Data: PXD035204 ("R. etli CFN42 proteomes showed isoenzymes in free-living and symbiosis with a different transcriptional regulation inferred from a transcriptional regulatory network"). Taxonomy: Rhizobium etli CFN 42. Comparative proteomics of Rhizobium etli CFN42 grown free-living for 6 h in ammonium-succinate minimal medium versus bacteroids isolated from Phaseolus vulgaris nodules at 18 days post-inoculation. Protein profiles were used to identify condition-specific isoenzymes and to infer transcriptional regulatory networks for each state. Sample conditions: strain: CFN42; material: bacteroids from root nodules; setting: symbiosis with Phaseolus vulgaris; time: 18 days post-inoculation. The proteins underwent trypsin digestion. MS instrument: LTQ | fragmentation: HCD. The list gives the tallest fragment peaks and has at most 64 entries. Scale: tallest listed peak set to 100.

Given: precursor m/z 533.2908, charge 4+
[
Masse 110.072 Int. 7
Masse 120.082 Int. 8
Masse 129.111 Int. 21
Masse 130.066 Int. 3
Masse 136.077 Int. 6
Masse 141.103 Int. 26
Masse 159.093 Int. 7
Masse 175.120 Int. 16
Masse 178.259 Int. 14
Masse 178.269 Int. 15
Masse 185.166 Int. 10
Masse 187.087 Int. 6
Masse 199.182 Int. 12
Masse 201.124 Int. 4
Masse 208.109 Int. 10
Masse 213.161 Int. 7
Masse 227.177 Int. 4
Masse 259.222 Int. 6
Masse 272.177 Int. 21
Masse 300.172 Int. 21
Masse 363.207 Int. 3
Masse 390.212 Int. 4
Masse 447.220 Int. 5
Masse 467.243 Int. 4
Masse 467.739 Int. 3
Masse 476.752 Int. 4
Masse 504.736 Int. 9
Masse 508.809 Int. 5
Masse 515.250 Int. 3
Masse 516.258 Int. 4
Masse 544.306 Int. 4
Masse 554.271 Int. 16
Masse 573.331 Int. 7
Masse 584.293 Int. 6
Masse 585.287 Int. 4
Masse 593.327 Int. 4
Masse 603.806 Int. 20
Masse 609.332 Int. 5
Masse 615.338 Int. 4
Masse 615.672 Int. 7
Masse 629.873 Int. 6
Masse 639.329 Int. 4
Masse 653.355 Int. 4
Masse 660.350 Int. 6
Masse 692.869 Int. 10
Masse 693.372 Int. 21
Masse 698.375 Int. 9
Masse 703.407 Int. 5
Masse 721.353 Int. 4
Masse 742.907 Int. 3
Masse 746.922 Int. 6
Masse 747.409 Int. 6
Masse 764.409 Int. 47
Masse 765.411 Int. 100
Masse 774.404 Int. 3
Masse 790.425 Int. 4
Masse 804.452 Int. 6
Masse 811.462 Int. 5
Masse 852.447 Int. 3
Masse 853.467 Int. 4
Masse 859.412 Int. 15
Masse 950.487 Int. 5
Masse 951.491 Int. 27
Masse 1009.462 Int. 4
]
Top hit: LIEAGVDLLVVDTAHGHSQR
Chance of being right: 0.99
Lower-ranked matches: nothing close
Mods: none
Mass error: +5.2 ppm
Matched intensity: 20%
From protein: Inosine-5'-monophosphate dehydrogenase (guaB, Q2KC31)
Order not fixed by the main ion series: E3-A4, G5-V6, T13-A14, G16-H17, S18-Q19
Fragment ions:
ion	m/z
immonium H	110.072
y1+	175.120
a2+	199.182
b2+	227.177
y3+	390.212
y8++	447.220
y18++++	476.752
y9++	504.736
y10++	554.271
y5+	584.293
y11++	603.806
y12++	660.350
b7+	698.375
y6+	721.353
y14++	774.404
b8+	811.462
y16++	852.447